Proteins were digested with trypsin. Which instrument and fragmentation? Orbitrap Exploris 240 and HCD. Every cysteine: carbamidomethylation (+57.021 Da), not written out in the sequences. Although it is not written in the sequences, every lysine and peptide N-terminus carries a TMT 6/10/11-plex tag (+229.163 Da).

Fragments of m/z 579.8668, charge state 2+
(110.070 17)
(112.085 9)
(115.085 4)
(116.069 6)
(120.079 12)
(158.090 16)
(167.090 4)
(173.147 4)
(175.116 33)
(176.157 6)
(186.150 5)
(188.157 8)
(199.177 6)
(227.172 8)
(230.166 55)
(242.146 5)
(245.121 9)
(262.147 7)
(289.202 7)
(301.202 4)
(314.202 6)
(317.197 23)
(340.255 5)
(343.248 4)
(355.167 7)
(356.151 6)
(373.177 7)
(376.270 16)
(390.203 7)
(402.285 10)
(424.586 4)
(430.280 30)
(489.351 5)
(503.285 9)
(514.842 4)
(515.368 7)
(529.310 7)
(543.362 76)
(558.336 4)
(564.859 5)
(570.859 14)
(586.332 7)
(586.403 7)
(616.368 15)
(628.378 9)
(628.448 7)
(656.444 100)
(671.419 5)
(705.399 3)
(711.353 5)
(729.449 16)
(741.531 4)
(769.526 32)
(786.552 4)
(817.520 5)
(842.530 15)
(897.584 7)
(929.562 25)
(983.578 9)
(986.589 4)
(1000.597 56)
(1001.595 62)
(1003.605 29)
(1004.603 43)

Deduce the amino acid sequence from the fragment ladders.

The 2+ precursor at m/z 579.8668 corresponds to a neutral mass of 1157.719 Da.

y fragments, read from the C-terminus, starting with one water and one proton (19.018):
y1 175.116: +156.098 = R
y2 262.147: +87.031 = S
y3 390.203: +128.056 = Q
y4 503.285: +113.082 = L/I
y5 616.368: +113.083 = L/I
y6 729.449: +113.081 = L/I
y7 842.530: +113.081 = L/I
MH+ exceeds the last y ion by 316.20, corresponding to S with the terminal +229.16

Start at 1.007 (a proton) and follow the b series from the N-terminus:
b1 317.197: +316.190 = S with the terminal +229.16
b2 430.280: +113.083 = L/I
b3 543.362: +113.082 = L/I
b4 656.444: +113.082 = L/I
b5 769.526: +113.082 = L/I
b6 897.584: +128.058 = Q
What remains between the final b ion and the whole peptide (MH+, less water)? 243.13 = a gap, perhaps R + S

The matched sequence, SLLLIQSR, has a theoretical mass of 1157.733 Da. The mass differences alone cannot distinguish L from I.

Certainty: confident, 99%
Labelled peaks: y1 = 175.116; y2 = 262.147; y3 = 390.203; y4 = 503.285; y5 = 616.368; y6 = 729.449; y7 = 842.530; b1 = 317.197; b2 = 430.280; b3 = 543.362; b4 = 656.444; b5 = 769.526; b6 = 897.584; y1-NH3 = 158.090; y2-NH3 = 245.121; y3-NH3 = 373.177; a1 = 289.202; a2 = 402.285; a3 = 515.368; a4 = 628.448; a5 = 741.531; parent-H2O^2+ = 570.859; int LL-CO = 199.177; int LL = 227.172; int IQ = 242.146; int LLL = 340.255; Imm-R-NH3 = 112.085; intact tag = 230.166